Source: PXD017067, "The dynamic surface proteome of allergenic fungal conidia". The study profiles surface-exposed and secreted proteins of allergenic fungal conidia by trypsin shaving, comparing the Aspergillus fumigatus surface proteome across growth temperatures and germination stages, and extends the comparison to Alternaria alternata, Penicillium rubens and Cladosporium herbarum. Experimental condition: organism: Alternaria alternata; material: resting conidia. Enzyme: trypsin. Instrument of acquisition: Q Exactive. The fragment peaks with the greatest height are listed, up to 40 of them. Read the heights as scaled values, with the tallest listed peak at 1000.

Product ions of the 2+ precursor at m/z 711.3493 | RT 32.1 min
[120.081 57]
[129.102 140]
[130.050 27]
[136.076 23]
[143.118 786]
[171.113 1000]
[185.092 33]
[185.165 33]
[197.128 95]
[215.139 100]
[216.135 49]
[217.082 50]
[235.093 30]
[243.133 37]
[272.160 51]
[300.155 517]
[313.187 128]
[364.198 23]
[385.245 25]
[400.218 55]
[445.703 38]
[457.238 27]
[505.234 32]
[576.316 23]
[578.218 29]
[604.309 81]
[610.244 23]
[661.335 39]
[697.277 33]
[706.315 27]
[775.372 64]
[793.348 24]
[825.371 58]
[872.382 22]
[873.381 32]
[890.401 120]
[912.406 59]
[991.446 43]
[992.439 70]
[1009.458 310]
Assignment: GLEIPSKSGFGNDT - 99%
Elemental formula: C61H96N16O23
Calculated mass: 1420.6834 Da
Error: +0.4 ppm
Explained intensity: 82%
From protein: Glutathione S-transferase II (AA0117_g5111, A0A177DGZ5)
Location: 218-231
Precursor neutral mass: 1420.684 Da
Specificity: one end was not made by the enzyme
Stretches of unproven order: G1-L2, G9-N12, D13-T14
Assigned peaks:
[120.081 57] [immonium F]
[129.102 140] [?]
[130.050 27] [?]
[136.076 23] [?]
[143.118 786] [a2]
[171.113 1000] [b2]
[185.092 33] [PS internal]
[185.165 33] [?]
[197.128 95] [?]
[215.139 100] [LE-CO internal]
[216.135 49] [SK internal]
[217.082 50] [y2-H2O]
[235.093 30] [y2]
[243.133 37] [LE internal]
[272.160 51] [a3]
[300.155 517] [b3]
[313.187 128] [PSK internal]
[364.198 23] [?]
[385.245 25] [?]
[400.218 55] [PSKS internal]
[445.703 38] [?]
[457.238 27] [PSKSG internal]
[505.234 32] [y10++]
[576.316 23] [?]
[578.218 29] [?]
[604.309 81] [PSKSGF internal]
[610.244 23] [y6]
[661.335 39] [?]
[697.277 33] [y7]
[706.315 27] [?]
[775.372 64] [?]
[793.348 24] [?]
[825.371 58] [y8]
[872.382 22] [?]
[873.381 32] [?]
[890.401 120] [?]
[912.406 59] [y9]
[991.446 43] [y10-H2O]
[992.439 70] [y10-NH3]
[1009.458 310] [y10]